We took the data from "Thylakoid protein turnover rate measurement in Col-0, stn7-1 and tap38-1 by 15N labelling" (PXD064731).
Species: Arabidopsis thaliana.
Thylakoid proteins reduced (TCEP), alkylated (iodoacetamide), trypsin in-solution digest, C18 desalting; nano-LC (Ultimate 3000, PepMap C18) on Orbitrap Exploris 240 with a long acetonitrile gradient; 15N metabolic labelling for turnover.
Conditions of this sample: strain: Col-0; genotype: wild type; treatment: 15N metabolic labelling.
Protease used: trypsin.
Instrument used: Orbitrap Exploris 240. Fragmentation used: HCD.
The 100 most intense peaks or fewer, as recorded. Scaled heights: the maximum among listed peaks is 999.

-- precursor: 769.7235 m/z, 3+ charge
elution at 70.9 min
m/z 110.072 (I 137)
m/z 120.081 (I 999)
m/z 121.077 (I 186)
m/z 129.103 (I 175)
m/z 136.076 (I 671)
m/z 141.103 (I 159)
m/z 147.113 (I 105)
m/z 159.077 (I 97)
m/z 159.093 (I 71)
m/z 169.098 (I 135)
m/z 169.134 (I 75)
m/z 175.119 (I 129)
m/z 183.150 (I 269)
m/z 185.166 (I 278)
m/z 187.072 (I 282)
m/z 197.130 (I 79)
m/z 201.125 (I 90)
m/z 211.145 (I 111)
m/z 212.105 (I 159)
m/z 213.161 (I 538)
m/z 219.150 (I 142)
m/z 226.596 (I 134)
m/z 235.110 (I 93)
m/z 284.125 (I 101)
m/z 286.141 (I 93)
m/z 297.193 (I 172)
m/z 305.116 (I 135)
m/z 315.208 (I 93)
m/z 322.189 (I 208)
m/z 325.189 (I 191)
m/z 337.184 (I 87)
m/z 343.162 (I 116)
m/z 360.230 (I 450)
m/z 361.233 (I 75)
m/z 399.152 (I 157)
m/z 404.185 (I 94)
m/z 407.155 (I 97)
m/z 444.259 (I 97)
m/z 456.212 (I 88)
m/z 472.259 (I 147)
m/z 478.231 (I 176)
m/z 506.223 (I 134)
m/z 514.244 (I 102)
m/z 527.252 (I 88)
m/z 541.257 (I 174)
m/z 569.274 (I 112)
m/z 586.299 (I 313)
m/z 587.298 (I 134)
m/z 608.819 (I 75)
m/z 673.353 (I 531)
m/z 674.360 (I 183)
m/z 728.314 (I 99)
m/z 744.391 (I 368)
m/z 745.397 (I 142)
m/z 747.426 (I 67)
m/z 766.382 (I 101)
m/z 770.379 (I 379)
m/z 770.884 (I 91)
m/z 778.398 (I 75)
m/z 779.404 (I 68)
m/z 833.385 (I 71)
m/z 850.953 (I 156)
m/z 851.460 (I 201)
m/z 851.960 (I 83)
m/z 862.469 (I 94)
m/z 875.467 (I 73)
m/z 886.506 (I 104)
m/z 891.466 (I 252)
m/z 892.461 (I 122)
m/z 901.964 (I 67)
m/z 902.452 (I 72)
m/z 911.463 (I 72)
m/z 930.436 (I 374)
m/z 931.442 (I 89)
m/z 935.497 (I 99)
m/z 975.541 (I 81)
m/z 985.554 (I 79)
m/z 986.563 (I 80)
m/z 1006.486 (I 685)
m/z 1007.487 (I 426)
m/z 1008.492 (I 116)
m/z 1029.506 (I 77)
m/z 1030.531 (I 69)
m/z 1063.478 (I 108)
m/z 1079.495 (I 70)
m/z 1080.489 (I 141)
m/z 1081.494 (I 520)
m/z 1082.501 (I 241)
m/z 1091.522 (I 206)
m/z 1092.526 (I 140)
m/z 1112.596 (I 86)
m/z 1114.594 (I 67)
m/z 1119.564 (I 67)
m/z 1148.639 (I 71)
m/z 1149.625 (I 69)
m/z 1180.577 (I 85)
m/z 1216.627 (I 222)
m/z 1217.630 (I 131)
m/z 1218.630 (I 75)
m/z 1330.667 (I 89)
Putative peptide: GEVGYPGGIFNPLN(deam)FAPTQEAK - 0.99
PTMs: deamidation on N14 | Chemical formula: C106H155N25O33 | Monoisotopic mass: 2306.1219 Da | Precursor mass error: +11.6 ppm | Backbone bonds with an ion: 12 of 21 | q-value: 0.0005
Labelled peaks: y1 147.113 | y6 673.353 | y6++ 337.184 | y7 744.391 | y8 891.466 | y9 1006.486 | y10 1119.564 | y11 1216.627 | y11++ 608.819 | y12 1330.667 | b2 187.072 | b3 286.141 | b4 343.162 | b5 506.223 | b11 1091.522 | y1-H2O 129.103 | y2-NH3 201.125 | a2 159.077 | a5 478.231 | internal PGG 212.105 | internal NPL 325.189 | internal PTQE 456.212 | internal IFNP 472.259 | internal PGGIFN 586.299 | imm(F) 120.081 | imm(Y) 136.076 | internal PGGIFN iso1 587.298 | y6 iso1 674.360 | y7 iso1 745.397 | y8 iso1 892.461 | y9 iso1 1007.487 | y9 iso2 1008.492 | b11 iso1 1092.526 | y11 iso1 1217.630 | y11 iso2 1218.630